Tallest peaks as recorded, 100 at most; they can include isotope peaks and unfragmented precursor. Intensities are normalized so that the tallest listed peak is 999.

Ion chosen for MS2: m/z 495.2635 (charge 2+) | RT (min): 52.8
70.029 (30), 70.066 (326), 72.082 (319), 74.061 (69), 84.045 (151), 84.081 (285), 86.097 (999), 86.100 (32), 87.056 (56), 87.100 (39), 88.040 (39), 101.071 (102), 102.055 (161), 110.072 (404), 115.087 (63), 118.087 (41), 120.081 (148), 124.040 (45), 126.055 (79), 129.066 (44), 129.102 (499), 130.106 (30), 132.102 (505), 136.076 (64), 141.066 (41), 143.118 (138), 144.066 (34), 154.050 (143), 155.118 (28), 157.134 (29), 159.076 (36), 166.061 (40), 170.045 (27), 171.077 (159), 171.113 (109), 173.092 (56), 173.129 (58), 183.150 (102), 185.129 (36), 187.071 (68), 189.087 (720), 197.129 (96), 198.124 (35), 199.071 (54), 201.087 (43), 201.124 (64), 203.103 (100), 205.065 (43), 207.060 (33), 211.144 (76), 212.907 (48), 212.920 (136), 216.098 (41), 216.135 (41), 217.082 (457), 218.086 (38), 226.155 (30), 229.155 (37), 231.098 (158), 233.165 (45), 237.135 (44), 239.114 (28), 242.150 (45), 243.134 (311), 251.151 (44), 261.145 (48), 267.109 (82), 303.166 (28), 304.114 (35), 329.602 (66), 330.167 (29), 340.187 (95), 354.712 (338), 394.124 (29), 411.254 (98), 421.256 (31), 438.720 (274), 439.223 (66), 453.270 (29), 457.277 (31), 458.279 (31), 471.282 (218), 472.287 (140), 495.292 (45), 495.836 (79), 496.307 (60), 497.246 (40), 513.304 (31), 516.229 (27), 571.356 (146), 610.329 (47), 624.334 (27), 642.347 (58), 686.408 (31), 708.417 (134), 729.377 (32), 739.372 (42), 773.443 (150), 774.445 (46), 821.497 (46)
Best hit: SESSKPIEL
Estimated confidence: confident
Modifications: none
Error: +4.8 ppm
Bond coverage: 5 of 8
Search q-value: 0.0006
Protein match: Glutamine and serine-rich protein 1 (QSER1, Q2KHR3)
Measured neutral mass: 988.512 Da
Peak annotations:
y(1) 132.102
y(2) 261.145
y(4) 471.282
y(6) 686.408
y(7) 773.443
b(2) 217.082
b(3) 304.114
b(7) 729.377
y(2)-18 243.134
y(4)-18 453.270
b(2)-18 199.071
a(2) 189.087
int. SSK 303.166
int. PIE 340.187
imm(P) 70.066
imm(E-18) 84.045
imm(K-17) 84.081
imm(L/I) 86.097
imm(E) 102.055
imm(L/I)+i 87.100
b(2)+i 218.086
y(4)+i 472.287
y(7)+i 774.445

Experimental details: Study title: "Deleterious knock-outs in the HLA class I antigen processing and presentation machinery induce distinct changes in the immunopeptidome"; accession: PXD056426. Origin (species): Homo sapiens. Experimental condition: strain: HAP1; material: cultured cells; extract: HLA class I immunopeptides (W6/32 immunoprecipitation). Prep note: protease digestion skipped. MS/MS on Q Exactive HF, fragmentation by HCD.